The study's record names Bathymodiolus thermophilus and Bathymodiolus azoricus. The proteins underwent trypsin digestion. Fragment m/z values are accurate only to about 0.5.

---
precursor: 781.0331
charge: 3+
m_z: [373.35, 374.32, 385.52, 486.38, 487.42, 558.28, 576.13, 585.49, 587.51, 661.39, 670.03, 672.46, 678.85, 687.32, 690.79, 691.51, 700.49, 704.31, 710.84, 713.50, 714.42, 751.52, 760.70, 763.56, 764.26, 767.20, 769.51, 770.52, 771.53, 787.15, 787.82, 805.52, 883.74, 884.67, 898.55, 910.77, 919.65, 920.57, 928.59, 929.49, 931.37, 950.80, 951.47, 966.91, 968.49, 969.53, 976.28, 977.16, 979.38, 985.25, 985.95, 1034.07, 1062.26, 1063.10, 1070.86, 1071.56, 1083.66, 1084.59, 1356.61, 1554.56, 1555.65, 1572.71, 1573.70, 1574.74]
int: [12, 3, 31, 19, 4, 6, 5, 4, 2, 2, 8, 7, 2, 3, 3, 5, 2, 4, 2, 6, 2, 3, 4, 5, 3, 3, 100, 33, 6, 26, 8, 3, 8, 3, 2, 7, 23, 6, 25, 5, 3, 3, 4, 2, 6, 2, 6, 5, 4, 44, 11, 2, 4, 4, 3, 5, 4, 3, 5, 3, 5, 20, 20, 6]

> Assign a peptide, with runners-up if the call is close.
TVDFIDNYDGSESEPSVLPTR
How sure: 99%
Could also be: none found

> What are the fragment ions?
  373.35 y3
  374.32 y3 M+1
  385.52 y7^2
  486.38 y4
  487.42 y4 M+1
  585.49 y5
  670.03 b12-18^2
  672.46 y6
  687.32 y13^2
  691.51 b6
  713.50 b13-18^2
  751.52 y7-18
  769.51 y7
  770.52 y7 M+1
  787.15 b14^2
  805.52 b7
  883.74 y16^2
  898.55 y8
  919.65 b17-18^2
  928.59 b17^2
  951.47 b8-17
  968.49 b8
  969.53 b8 M+1
  985.25 b18^2
  1083.66 b9
  1084.59 b9 M+1
  1356.61 b12
  1555.65 b14-17
  1572.71 b14
  1573.70 b14 M+1

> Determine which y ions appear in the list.
y3, y4, y5, y6, y7, y8, y13 and y16.

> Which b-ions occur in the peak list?
b6, b7, b8, b9, b12, b14, b17 and b18.